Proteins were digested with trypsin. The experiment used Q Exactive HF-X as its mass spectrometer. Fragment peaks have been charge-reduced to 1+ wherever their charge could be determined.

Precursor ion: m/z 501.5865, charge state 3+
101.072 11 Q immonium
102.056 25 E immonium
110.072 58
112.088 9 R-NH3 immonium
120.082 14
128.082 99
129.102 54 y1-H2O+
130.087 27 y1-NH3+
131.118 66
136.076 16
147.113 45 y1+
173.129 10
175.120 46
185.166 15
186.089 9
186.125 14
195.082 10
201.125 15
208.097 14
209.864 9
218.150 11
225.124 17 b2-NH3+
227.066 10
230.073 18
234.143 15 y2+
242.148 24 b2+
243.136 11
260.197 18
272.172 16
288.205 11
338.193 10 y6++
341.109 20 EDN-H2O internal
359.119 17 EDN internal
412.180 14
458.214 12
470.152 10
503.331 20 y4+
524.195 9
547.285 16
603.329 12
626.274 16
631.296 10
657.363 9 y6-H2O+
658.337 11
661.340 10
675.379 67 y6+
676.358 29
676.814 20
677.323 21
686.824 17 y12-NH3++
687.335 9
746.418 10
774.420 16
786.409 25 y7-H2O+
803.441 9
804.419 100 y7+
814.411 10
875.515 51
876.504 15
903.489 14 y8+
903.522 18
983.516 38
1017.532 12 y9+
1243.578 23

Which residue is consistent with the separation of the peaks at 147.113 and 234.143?
The separation is 87.030, consistent with serine (S) at residue mass 87.032.

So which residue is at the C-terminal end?
Lysine (K).

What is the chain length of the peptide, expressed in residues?
13 residues long.

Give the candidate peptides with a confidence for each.
LQEDNVEGDRLSK (99%)